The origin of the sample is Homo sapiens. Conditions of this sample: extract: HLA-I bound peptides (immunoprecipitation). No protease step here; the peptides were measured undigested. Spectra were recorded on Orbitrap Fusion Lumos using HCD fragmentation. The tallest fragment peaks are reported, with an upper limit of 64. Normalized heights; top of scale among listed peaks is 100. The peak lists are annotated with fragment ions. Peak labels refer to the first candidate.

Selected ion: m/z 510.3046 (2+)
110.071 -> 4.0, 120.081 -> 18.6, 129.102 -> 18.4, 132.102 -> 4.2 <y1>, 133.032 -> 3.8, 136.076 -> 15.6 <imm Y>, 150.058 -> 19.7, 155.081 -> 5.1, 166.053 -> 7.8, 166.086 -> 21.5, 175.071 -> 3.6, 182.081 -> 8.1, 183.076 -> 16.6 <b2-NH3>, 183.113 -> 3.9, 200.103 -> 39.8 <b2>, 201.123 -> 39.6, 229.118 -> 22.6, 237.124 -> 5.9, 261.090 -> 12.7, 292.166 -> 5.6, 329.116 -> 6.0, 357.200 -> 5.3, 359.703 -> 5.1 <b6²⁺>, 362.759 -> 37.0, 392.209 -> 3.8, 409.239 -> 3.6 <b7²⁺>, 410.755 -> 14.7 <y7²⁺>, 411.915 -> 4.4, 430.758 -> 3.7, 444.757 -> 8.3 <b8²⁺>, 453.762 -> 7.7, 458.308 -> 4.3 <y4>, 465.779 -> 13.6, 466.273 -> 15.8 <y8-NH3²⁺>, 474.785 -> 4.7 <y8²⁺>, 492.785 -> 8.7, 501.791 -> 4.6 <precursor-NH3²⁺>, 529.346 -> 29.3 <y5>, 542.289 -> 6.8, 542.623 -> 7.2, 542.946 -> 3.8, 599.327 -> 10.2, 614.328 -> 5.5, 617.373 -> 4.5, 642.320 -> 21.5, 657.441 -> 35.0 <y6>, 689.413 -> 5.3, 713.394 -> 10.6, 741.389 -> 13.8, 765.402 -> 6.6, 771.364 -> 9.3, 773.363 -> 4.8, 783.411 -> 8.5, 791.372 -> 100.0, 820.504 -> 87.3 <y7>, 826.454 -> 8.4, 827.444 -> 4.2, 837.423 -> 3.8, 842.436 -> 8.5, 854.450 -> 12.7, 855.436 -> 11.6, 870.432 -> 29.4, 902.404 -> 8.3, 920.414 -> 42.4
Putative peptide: AQYKARVAL - very strong
Chemical formula: C46H78N14O12; Calculated mass: 1018.5924 Da; Mass error: +2.2 ppm; Bonds covered: 8 of 8; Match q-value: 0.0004; Organism: Homo sapiens
Probably co-isolated: VEGAREVEM (2+), giving y1 150.058, b2 229.118, b6 642.320, b7 741.389, y7 791.372, b8 870.432, y8 920.414